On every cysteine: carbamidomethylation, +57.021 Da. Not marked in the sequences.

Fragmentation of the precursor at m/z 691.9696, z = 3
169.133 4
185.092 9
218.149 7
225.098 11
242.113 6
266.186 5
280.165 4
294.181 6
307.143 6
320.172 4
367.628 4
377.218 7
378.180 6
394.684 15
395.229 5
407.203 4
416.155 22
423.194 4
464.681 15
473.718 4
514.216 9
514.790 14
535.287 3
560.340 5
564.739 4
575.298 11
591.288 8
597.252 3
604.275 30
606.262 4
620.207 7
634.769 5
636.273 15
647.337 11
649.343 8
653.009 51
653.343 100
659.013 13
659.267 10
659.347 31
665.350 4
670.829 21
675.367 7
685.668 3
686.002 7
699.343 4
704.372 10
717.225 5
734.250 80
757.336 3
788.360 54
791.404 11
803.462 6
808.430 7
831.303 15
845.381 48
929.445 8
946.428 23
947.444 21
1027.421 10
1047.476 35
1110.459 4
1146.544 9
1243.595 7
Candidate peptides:
#1 SHS[Phospho]LDNPPVTTGPSPEACK: moderate, 80%
#2 S[Phospho]HSLDNPPVTTGPSPEACK: very low, 15%
Species: Mus musculus; Observed mass: 2072.887 Da
Fragment annotation for the first candidate: 185.092 is internal PS, 225.098 is b2, 242.113 is internal GPS, 294.181 is internal PPV, 307.143 is y2, 367.628 is b6^2, 378.180 is y3, 394.684 is y7^2, 395.229 is internal PPVT, 407.203 is b4-H3PO4, 416.155 is b7^2, 423.194 is y8^2, 464.681 is b8^2, 473.718 is y9^2, 514.216 is b9^2, 564.739 is b10^2, 604.275 is y5, 606.262 is b11-H2O^2, 620.207 is b5, 634.769 is b12-H2O^2, 636.273 is b6-H3PO4, 670.829 is y13^2, 717.225 is b6-NH3, 734.250 is b6, 788.360 is y7, 831.303 is b7, 845.381 is y8, 929.445 is b9-H3PO4, 946.428 is y9, 947.444 is y9+i, 1027.421 is b9, 1047.476 is y10, 1110.459 is b10-H2O, 1146.544 is y11, 1243.595 is y12

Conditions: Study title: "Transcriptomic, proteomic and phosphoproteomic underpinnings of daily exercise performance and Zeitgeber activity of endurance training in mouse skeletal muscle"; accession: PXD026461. The biological material was derived from Mus musculus.